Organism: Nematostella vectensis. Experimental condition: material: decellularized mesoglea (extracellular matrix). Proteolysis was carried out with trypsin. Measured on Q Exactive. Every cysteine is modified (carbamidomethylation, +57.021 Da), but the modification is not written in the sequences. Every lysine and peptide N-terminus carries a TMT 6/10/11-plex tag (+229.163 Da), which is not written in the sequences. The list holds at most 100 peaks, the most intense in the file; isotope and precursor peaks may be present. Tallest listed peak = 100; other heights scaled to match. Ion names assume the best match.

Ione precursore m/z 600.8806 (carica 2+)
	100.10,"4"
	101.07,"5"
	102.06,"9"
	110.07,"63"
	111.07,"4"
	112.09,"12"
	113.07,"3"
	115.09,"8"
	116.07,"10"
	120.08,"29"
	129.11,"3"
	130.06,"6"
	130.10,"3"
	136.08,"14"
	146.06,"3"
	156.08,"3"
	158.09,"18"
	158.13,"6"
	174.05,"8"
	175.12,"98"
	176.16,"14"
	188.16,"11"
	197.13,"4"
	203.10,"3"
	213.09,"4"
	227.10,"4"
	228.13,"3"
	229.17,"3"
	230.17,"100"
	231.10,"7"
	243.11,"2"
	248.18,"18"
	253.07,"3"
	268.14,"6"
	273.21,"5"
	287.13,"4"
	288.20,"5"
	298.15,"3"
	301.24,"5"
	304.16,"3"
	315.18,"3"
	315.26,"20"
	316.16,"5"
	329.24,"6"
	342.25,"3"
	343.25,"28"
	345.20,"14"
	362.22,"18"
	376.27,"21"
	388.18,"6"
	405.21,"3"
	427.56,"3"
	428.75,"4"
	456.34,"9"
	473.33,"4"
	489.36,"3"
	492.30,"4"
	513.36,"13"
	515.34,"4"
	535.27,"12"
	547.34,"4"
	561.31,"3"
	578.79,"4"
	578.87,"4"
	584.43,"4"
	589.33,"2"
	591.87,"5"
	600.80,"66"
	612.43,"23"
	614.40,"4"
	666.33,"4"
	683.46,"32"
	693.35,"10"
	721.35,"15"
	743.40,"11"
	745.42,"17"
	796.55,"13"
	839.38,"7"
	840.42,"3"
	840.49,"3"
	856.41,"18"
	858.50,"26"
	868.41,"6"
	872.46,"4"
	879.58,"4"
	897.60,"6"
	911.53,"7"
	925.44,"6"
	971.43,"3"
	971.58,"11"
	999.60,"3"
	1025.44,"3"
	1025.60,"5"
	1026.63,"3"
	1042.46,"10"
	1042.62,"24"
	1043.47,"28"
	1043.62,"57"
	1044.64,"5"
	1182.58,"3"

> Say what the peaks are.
[(175.12, "y1"), (304.16, "y2"), (405.21, "y3"), (589.33, "y5"), (745.42, "y7"), (858.50, "y8"), (343.25, "b1"), (456.34, "b2"), (513.36, "b3"), (612.43, "b4"), (683.46, "b5"), (796.55, "b6"), (897.60, "b7"), (1026.63, "b8"), (158.09, "y1-NH3"), (287.13, "y2-NH3"), (388.18, "y3-NH3"), (840.49, "y8-H2O"), (879.58, "b7-H2O"), (315.26, "a1"), (584.43, "a4"), (591.87, "prec-H2O++"), (228.13, "int. GVA"), (102.06, "imm E"), (112.09, "imm R-NH3"), (129.11, "imm R"), (230.17, "whole tag")]

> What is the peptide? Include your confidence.
* ILGVALTER	near certain

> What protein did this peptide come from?
RRP12-like protein (NEMVEDRAFT_v1g82572, A7RIM7), residues 628 to 636.

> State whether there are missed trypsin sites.
No missed sites.

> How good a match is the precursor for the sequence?
The calculated value is m/z 600.8793, and the resulting error is +2.2 ppm.

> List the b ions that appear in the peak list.
b1, b2, b3, b4, b5, b6, b7 and b8.